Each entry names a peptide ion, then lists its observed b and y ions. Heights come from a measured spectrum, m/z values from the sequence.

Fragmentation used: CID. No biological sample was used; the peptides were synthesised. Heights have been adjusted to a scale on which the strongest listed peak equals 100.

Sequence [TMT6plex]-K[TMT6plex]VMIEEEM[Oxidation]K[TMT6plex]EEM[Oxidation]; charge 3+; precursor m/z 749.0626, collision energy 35
MZ = 659.378 intensity = 100 annotation = b7++, MZ = 594.857 intensity = 73 annotation = b6++, MZ = 530.335 intensity = 49 annotation = b5++, MZ = 409.272 intensity = 39 annotation = b3++, MZ = 1040.567 intensity = 39 annotation = b11++, MZ = 976.046 intensity = 34 annotation = b10++, MZ = 465.814 intensity = 32 annotation = b4++, MZ = 732.896 intensity = 29 annotation = b8++, MZ = 911.525 intensity = 29 annotation = b9++, MZ = 587.428 intensity = 20 annotation = b1
MZ = 343.752 intensity = 17 annotation = b2++, MZ = 658.283 intensity = 15 annotation = y8++, MZ = 781.396 intensity = 15 annotation = y4, MZ = 928.432 intensity = 15 annotation = y5, MZ = 686.497 intensity = 12 annotation = b2, MZ = 930.621 intensity = 12 annotation = b4, MZ = 1057.474 intensity = 12 annotation = y6, MZ = 1059.664 intensity = 12 annotation = b5, MZ = 1186.517 intensity = 10 annotation = y7, MZ = 1188.706 intensity = 10 annotation = b6
MZ = 294.218 intensity = 7 annotation = b1++, MZ = 464.720 intensity = 7 annotation = y5++, MZ = 295.096 intensity = 5 annotation = y2, MZ = 529.241 intensity = 5 annotation = y6++, MZ = 817.537 intensity = 5 annotation = b3, MZ = 1315.559 intensity = 5 annotation = y8, MZ = 1317.749 intensity = 5 annotation = b7, MZ = 593.762 intensity = 2 annotation = y7++, MZ = 1428.644 intensity = 2 annotation = y9

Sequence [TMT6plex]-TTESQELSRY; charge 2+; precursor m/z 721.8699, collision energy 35
MZ = 905.441 intensity = 100 annotation = b6, MZ = 631.333 intensity = 97 annotation = b9++, MZ = 882.432 intensity = 69 annotation = y7, MZ = 538.298 intensity = 52 annotation = y4, MZ = 561.308 intensity = 52 annotation = b3, MZ = 1018.525 intensity = 47 annotation = b7, MZ = 1112.522 intensity = 39 annotation = y9, MZ = 776.399 intensity = 26 annotation = b5, MZ = 1105.557 intensity = 17 annotation = b8, MZ = 648.340 intensity = 13 annotation = b4
MZ = 331.218 intensity = 11 annotation = b1, MZ = 1011.474 intensity = 11 annotation = y8, MZ = 432.266 intensity = 9 annotation = b2, MZ = 425.214 intensity = 6 annotation = y3, MZ = 667.341 intensity = 6 annotation = y5, MZ = 795.400 intensity = 4 annotation = y6, MZ = 338.182 intensity = 3 annotation = y2

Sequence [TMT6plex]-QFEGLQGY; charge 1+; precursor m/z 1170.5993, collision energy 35
MZ = 932.504 intensity = 100 annotation = b6, MZ = 804.445 intensity = 59 annotation = b5, MZ = 634.340 intensity = 42 annotation = b3, MZ = 989.525 intensity = 40 annotation = b7, MZ = 691.361 intensity = 36 annotation = b4, MZ = 505.297 intensity = 14 annotation = b2, MZ = 358.229 intensity = 9 annotation = b1, MZ = 813.378 intensity = 3 annotation = y7

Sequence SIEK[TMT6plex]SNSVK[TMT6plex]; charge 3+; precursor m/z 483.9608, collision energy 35
MZ = 475.344 intensity = 100 annotation = y2, MZ = 376.276 intensity = 50 annotation = y1, MZ = 444.753 intensity = 36 annotation = b6++, MZ = 562.376 intensity = 35 annotation = y3, MZ = 387.732 intensity = 23 annotation = b5++, MZ = 537.803 intensity = 16 annotation = b8++, MZ = 625.379 intensity = 15 annotation = y7++, MZ = 560.858 intensity = 11 annotation = y6++, MZ = 344.216 intensity = 10 annotation = b4++, MZ = 687.424 intensity = 7 annotation = b4
MZ = 201.123 intensity = 6 annotation = b2, MZ = 330.166 intensity = 6 annotation = b3, MZ = 382.229 intensity = 6 annotation = y5++, MZ = 676.419 intensity = 6 annotation = y4, MZ = 763.451 intensity = 3 annotation = y5, MZ = 774.456 intensity = 3 annotation = b5, MZ = 281.692 intensity = 2 annotation = y3++, MZ = 338.713 intensity = 2 annotation = y4++, MZ = 488.269 intensity = 2 annotation = b7++, MZ = 888.499 intensity = 2 annotation = b6

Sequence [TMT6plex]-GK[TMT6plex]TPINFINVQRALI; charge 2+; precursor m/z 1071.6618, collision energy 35
MZ = 1006.115 intensity = 100 annotation = b14++, MZ = 1397.826 intensity = 100 annotation = y12, MZ = 914.054 intensity = 77 annotation = b12++, MZ = 949.572 intensity = 69 annotation = b13++, MZ = 722.440 intensity = 62 annotation = b9++, MZ = 928.570 intensity = 57 annotation = y14++, MZ = 644.450 intensity = 51 annotation = b2, MZ = 745.497 intensity = 46 annotation = b3, MZ = 813.494 intensity = 42 annotation = y7, MZ = 1498.874 intensity = 32 annotation = y13
MZ = 771.974 intensity = 29 annotation = b10++, MZ = 842.550 intensity = 26 annotation = b4, MZ = 926.578 intensity = 23 annotation = y8, MZ = 1329.829 intensity = 22 annotation = b8, MZ = 600.383 intensity = 17 annotation = y5, MZ = 836.003 intensity = 17 annotation = b11++, MZ = 699.451 intensity = 15 annotation = y6, MZ = 1187.690 intensity = 15 annotation = y10, MZ = 1216.745 intensity = 15 annotation = b7, MZ = 665.418 intensity = 14 annotation = b8++
MZ = 955.634 intensity = 14 annotation = b5, MZ = 1443.872 intensity = 14 annotation = b9, MZ = 1670.999 intensity = 11 annotation = b11, MZ = 608.876 intensity = 8 annotation = b7++, MZ = 1542.941 intensity = 8 annotation = b10, MZ = 472.324 intensity = 6 annotation = y4, MZ = 749.941 intensity = 6 annotation = y13++, MZ = 1856.132 intensity = 3 annotation = y14, MZ = 1300.774 intensity = 2 annotation = y11

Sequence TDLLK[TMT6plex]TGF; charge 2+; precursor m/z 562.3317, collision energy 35
MZ = 800.508 intensity = 100 annotation = b5, MZ = 479.792 intensity = 82 annotation = b7++, MZ = 681.413 intensity = 69 annotation = y4, MZ = 454.294 intensity = 44 annotation = y6++, MZ = 324.155 intensity = 41 annotation = y3, MZ = 451.281 intensity = 36 annotation = b6++, MZ = 330.166 intensity = 33 annotation = b3, MZ = 794.497 intensity = 29 annotation = y5, MZ = 443.250 intensity = 24 annotation = b4, MZ = 400.758 intensity = 12 annotation = b5++
MZ = 901.556 intensity = 12 annotation = b6, MZ = 397.752 intensity = 9 annotation = y5++, MZ = 223.108 intensity = 8 annotation = y2, MZ = 166.086 intensity = 6 annotation = y1, MZ = 217.082 intensity = 5 annotation = b2, MZ = 907.581 intensity = 5 annotation = y6, MZ = 511.808 intensity = 3 annotation = y7++, MZ = 958.577 intensity = 3 annotation = b7

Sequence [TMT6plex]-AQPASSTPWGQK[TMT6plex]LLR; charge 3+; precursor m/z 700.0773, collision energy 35
MZ = 835.483 intensity = 100 annotation = y13++, MZ = 429.266 intensity = 50 annotation = b2, MZ = 613.882 intensity = 42 annotation = y8++, MZ = 962.556 intensity = 40 annotation = b14++, MZ = 664.406 intensity = 21 annotation = y9++, MZ = 301.207 intensity = 19 annotation = b1, MZ = 872.468 intensity = 19 annotation = b7, MZ = 849.472 intensity = 15 annotation = b12++, MZ = 751.438 intensity = 13 annotation = y11++, MZ = 899.512 intensity = 13 annotation = y14++
MZ = 906.014 intensity = 13 annotation = b13++, MZ = 1226.757 intensity = 13 annotation = y8, MZ = 401.287 intensity = 10 annotation = y3, MZ = 472.316 intensity = 10 annotation = y6++, MZ = 597.356 intensity = 10 annotation = b4, MZ = 771.420 intensity = 10 annotation = b6, MZ = 684.388 intensity = 8 annotation = b5, MZ = 943.625 intensity = 8 annotation = y6, MZ = 786.957 intensity = 6 annotation = y12++, MZ = 758.545 intensity = 4 annotation = y4
MZ = 886.604 intensity = 4 annotation = y5, MZ = 969.520 intensity = 4 annotation = b8, MZ = 379.776 intensity = 2 annotation = y4++, MZ = 565.356 intensity = 2 annotation = y7++, MZ = 1129.704 intensity = 2 annotation = y7, MZ = 1155.600 intensity = 2 annotation = b9, MZ = 1669.959 intensity = 2 annotation = y13

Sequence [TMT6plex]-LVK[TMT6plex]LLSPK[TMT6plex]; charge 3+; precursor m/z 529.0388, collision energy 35
MZ = 513.378 intensity = 100 annotation = b5++, MZ = 556.894 intensity = 94 annotation = b6++, MZ = 473.328 intensity = 92 annotation = y2, MZ = 456.836 intensity = 70 annotation = b4++, MZ = 560.361 intensity = 52 annotation = y3, MZ = 400.294 intensity = 44 annotation = b3++, MZ = 376.276 intensity = 35 annotation = y1, MZ = 442.323 intensity = 33 annotation = b2, MZ = 621.931 intensity = 31 annotation = y7++, MZ = 572.397 intensity = 26 annotation = y6++
MZ = 673.445 intensity = 25 annotation = y4, MZ = 343.254 intensity = 21 annotation = b1, MZ = 786.529 intensity = 12 annotation = y5, MZ = 337.226 intensity = 8 annotation = y4++, MZ = 1112.781 intensity = 7 annotation = b6, MZ = 1025.749 intensity = 6 annotation = b5, MZ = 912.665 intensity = 4 annotation = b4, MZ = 799.581 intensity = 3 annotation = b3, MZ = 237.168 intensity = 2 annotation = y2++, MZ = 605.420 intensity = 2 annotation = b7++
MZ = 393.768 intensity = 1 annotation = y5++

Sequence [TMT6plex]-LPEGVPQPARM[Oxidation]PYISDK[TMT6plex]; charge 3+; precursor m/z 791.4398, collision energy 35
MZ = 1015.533 intensity = 100 annotation = y16++, MZ = 967.006 intensity = 50 annotation = y15++, MZ = 343.254 intensity = 36 annotation = b1, MZ = 999.022 intensity = 36 annotation = b16++, MZ = 376.276 intensity = 29 annotation = y1, MZ = 725.440 intensity = 14 annotation = b5, MZ = 824.440 intensity = 14 annotation = y12++, MZ = 902.485 intensity = 14 annotation = y14++, MZ = 951.535 intensity = 14 annotation = y6, MZ = 569.350 intensity = 7 annotation = b3
MZ = 637.875 intensity = 7 annotation = b10++, MZ = 950.551 intensity = 7 annotation = b7

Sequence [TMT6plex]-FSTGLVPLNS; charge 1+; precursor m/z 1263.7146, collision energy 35
MZ = 834.492 intensity = 100 annotation = b6, MZ = 735.424 intensity = 62 annotation = b5, MZ = 622.340 intensity = 22 annotation = b4, MZ = 1158.672 intensity = 14 annotation = b9, MZ = 1044.629 intensity = 8 annotation = b8, MZ = 565.318 intensity = 5 annotation = b3, MZ = 430.230 intensity = 3 annotation = y4, MZ = 377.239 intensity = 2 annotation = b1, MZ = 464.271 intensity = 2 annotation = b2, MZ = 931.545 intensity = 2 annotation = b7

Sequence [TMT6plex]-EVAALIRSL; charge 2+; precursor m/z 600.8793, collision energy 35
MZ = 491.816 intensity = 100 annotation = b7++, MZ = 713.440 intensity = 58 annotation = b5, MZ = 842.546 intensity = 35 annotation = y8, MZ = 535.332 intensity = 34 annotation = b8++, MZ = 529.318 intensity = 33 annotation = b3, MZ = 359.213 intensity = 29 annotation = b1, MZ = 743.477 intensity = 29 annotation = y7, MZ = 826.524 intensity = 25 annotation = b6, MZ = 458.281 intensity = 21 annotation = b2, MZ = 672.440 intensity = 13 annotation = y6
MZ = 488.319 intensity = 7 annotation = y4, MZ = 244.663 intensity = 4 annotation = y4++, MZ = 375.235 intensity = 4 annotation = y3, MZ = 219.134 intensity = 3 annotation = y2

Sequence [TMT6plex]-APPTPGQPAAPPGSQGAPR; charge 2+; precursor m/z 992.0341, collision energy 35
MZ = 841.934 intensity = 100 annotation = y18++, MZ = 866.448 intensity = 18 annotation = y9, MZ = 1105.575 intensity = 16 annotation = y12, MZ = 1387.708 intensity = 11 annotation = y15, MZ = 878.493 intensity = 8 annotation = b7, MZ = 1117.620 intensity = 8 annotation = b10, MZ = 1682.861 intensity = 7 annotation = y18, MZ = 937.485 intensity = 5 annotation = y10, MZ = 596.361 intensity = 4 annotation = b4, MZ = 744.881 intensity = 3 annotation = y16++
MZ = 301.207 intensity = 2 annotation = b1, MZ = 694.357 intensity = 2 annotation = y15++, MZ = 769.395 intensity = 2 annotation = y8, MZ = 975.546 intensity = 2 annotation = b8, MZ = 750.435 intensity = 1 annotation = b6, MZ = 1046.583 intensity = 1 annotation = b9, MZ = 1488.755 intensity = 1 annotation = y16, MZ = 1585.808 intensity = 1 annotation = y17

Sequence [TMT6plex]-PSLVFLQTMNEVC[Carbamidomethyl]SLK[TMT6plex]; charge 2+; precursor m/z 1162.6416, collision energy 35
MZ = 773.476 intensity = 100 annotation = b5, MZ = 626.407 intensity = 94 annotation = b4, MZ = 1310.665 intensity = 77 annotation = y9, MZ = 886.560 intensity = 70 annotation = b6, MZ = 1014.619 intensity = 70 annotation = b7, MZ = 1698.876 intensity = 65 annotation = y12, MZ = 527.339 intensity = 62 annotation = b3, MZ = 1438.723 intensity = 57 annotation = y10, MZ = 1078.576 intensity = 49 annotation = y7, MZ = 736.422 intensity = 48 annotation = y4
MZ = 1551.807 intensity = 47 annotation = y11, MZ = 1209.617 intensity = 44 annotation = y8, MZ = 835.491 intensity = 39 annotation = y5, MZ = 1115.666 intensity = 31 annotation = b8, MZ = 1489.792 intensity = 29 annotation = b11, MZ = 376.276 intensity = 27 annotation = y1, MZ = 414.255 intensity = 27 annotation = b2, MZ = 1588.861 intensity = 23 annotation = b12, MZ = 1797.944 intensity = 21 annotation = y13, MZ = 576.392 intensity = 20 annotation = y3
MZ = 964.534 intensity = 18 annotation = y6, MZ = 1360.750 intensity = 16 annotation = b10, MZ = 1246.707 intensity = 11 annotation = b9, MZ = 489.360 intensity = 10 annotation = y2, MZ = 1949.007 intensity = 9 annotation = b15, MZ = 1748.891 intensity = 7 annotation = b13, MZ = 719.865 intensity = 5 annotation = y10++, MZ = 1835.923 intensity = 5 annotation = b14, MZ = 1911.028 intensity = 4 annotation = y14, MZ = 999.534 intensity = 3 annotation = y15++
MZ = 605.312 intensity = 2 annotation = y8++, MZ = 1998.060 intensity = 2 annotation = y15, MZ = 776.407 intensity = 1 annotation = y11++, MZ = 899.476 intensity = 1 annotation = y13++

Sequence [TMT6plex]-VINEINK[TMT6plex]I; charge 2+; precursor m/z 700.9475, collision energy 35
MZ = 635.400 intensity = 100 annotation = b7++, MZ = 358.747 intensity = 97 annotation = y4++, MZ = 1072.656 intensity = 96 annotation = y7, MZ = 959.572 intensity = 71 annotation = y6, MZ = 685.408 intensity = 57 annotation = b4, MZ = 329.239 intensity = 56 annotation = b1, MZ = 603.403 intensity = 46 annotation = y3, MZ = 716.487 intensity = 42 annotation = y4, MZ = 442.323 intensity = 40 annotation = b2, MZ = 798.492 intensity = 28 annotation = b5
MZ = 845.529 intensity = 22 annotation = y5, MZ = 556.366 intensity = 21 annotation = b3, MZ = 489.360 intensity = 20 annotation = y2, MZ = 912.535 intensity = 19 annotation = b6, MZ = 536.832 intensity = 3 annotation = y7++, MZ = 480.290 intensity = 2 annotation = y6++